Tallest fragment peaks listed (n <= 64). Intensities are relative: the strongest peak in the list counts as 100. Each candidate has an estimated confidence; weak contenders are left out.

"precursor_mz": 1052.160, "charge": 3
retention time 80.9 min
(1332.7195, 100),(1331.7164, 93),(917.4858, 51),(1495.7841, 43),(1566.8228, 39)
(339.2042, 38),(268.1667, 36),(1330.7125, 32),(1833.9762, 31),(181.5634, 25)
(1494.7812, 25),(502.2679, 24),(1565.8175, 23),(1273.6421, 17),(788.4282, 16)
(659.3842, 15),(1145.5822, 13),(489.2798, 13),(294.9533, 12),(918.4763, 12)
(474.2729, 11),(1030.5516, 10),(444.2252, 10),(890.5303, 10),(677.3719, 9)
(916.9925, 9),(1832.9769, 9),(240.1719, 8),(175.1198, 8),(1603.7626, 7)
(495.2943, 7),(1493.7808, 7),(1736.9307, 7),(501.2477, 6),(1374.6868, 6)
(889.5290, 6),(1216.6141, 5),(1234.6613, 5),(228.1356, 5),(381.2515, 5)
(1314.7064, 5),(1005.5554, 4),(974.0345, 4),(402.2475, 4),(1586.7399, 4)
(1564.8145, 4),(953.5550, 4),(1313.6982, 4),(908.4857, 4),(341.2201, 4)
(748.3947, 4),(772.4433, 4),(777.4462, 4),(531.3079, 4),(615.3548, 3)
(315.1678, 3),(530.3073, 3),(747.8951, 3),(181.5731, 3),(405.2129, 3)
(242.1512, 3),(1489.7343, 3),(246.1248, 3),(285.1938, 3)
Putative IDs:
* SWK(ac)GLGSDFDSTEVDNTGADIEEGISGVAR | 85%
* another sequence or form | 15%
Modified residues: acetylation on K3
Explained intensity: 17%
Cleavages seen: 13 of 29
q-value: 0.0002
Protein match: 2-(3-amino-3-carboxypropyl)histidine synthase subunit 2 (DPH2, P32461)
Residues: 490-519
Order taken from the database: S1-K3, L5-V14, D15-N16, I21-E22, G24-I25, G27-A29
Labelled peaks: 1273.6421 = y13, 788.4282 = y8, 659.3842 = y7, 1145.5822 = y11, 489.2798 = y5, 1030.5516 = y10, 444.2252 = b3, 175.1198 = y1, 1603.7626 = y16, 501.2477 = b4, 1374.6868 = y14, 1216.6141 = y12, 228.1356 = int. GLG, 402.2475 = y4, 1586.7399 = y16-NH3, 341.2201 = int. K(ac)GL, 315.1678 = int. GLGS, 246.1248 = a2

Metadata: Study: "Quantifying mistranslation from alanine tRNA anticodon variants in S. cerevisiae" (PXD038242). Derived from Saccharomyces cerevisiae. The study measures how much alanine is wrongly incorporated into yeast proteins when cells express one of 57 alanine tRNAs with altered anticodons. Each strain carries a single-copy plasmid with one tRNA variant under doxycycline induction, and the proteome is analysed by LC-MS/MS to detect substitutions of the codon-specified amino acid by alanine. Recorded for this sample: material: cells; medium: medium lacking leucine and uracil. Proteins were subjected to digestion with trypsin. Instrument used: Orbitrap Eclipse. Fragmentation used: HCD.